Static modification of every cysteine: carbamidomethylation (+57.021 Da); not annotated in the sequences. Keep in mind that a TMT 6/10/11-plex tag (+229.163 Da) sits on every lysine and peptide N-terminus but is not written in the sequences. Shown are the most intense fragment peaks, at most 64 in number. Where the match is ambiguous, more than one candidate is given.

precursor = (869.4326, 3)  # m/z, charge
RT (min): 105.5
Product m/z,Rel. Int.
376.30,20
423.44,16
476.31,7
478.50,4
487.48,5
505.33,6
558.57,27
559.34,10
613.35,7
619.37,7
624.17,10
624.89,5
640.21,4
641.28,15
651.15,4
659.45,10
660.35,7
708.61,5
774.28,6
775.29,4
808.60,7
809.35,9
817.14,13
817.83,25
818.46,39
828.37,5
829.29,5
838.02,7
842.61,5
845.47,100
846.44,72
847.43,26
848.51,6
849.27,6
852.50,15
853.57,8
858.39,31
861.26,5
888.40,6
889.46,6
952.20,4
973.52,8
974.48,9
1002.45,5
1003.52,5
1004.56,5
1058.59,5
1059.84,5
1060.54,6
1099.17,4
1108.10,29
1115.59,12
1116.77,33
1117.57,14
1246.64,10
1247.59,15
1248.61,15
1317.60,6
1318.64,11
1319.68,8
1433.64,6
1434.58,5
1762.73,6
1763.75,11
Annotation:
  376.30 y1
  423.44 y5^2
  476.31 b2
  505.33 y2
  558.57 b8^2
  619.37 y3
  624.17 b9^2
  659.45 b10^2
  808.60 b13-H2O^2
  817.83 b13^2
  828.37 y5-NH3
  845.47 y5
  888.40 b6
  973.52 y6
  1002.45 b7
  1060.54 y7
  1115.59 b8
  1246.64 b9
  1317.60 b10
Interpretation: VM(+15.99)PSDLNLMADNSQPENEK
Conf.: 0.99
PTMs: oxidation on M2 | Formula: C103[13C]8H182N26[15N]2O39S2 | Matched intensity: 36% | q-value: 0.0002 | Source protein: Forkhead box protein K2 (FOXK2, Q01167) | Taxon: Homo sapiens

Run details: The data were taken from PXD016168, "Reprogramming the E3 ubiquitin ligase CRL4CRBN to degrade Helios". This sample is of Homo sapiens origin. Sample conditions: run type: fraction series; strain: Jurkat; material: cells; health: T-cell acute lymphoblastic leukemia cell line; time: 4 hours; tmt channels: vehicle (DMSO) x3, ALV1 1 µM, ALV2 1 µM; fraction: 4. Peptides were generated by digestion with trypsin. Peptides were fragmented with CID and the spectra were recorded on Orbitrap Fusion Lumos. Fragment m/z values are accurate only to about 0.5.